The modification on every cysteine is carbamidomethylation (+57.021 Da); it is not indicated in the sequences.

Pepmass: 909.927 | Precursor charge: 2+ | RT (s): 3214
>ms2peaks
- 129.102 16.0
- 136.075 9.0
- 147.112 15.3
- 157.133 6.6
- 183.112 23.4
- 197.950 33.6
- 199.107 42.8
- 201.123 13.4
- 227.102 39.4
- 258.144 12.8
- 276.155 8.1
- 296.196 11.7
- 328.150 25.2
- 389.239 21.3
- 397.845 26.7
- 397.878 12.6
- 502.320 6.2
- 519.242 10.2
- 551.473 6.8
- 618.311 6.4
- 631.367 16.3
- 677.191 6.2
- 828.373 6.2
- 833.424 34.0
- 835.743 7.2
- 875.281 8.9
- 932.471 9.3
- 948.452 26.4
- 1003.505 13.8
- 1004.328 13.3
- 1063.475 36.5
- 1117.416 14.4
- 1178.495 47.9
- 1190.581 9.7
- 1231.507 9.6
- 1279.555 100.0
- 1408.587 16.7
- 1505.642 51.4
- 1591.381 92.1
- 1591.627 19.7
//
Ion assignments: y(1) +K = 147.11; y(2) +E = 276.16; y(3) +L = 389.24; y(4) +I = 502.32; y(5) +E = 631.37; y(7) +SD = 833.42; y(8) +D = 948.45; y(9) +D = 1063.48; y(10) +N(+0.98) = 1178.50; y(11) +T = 1279.56; y(12) +E = 1408.59; y(13) +P = 1505.64; b(2) +VT = 201.12; y(1)-H2O = 129.10; y(2)-H2O = 258.14; b(2)-H2O = 183.11; b(3)-H2O = 296.20; internal PE-CO = 199.11; internal PE = 227.10; internal PET = 328.15
Best match: VTIPETN(+0.98)DDSDEILEK
Confidence: 99%
Mods: deamidation on N7
Calculated monoisotopic mass: 1817.8418 Da
Share of listed intensity explained: 64%
Backbone bonds with an ion: 13 of 15
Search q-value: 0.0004

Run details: Source organism: Schistosoma mansoni. The sample: material: esophageal fragment of adult worm; time: adult, 45 days after mouse infection. Protein digestion was performed with trypsin. Measured on Q Exactive HF.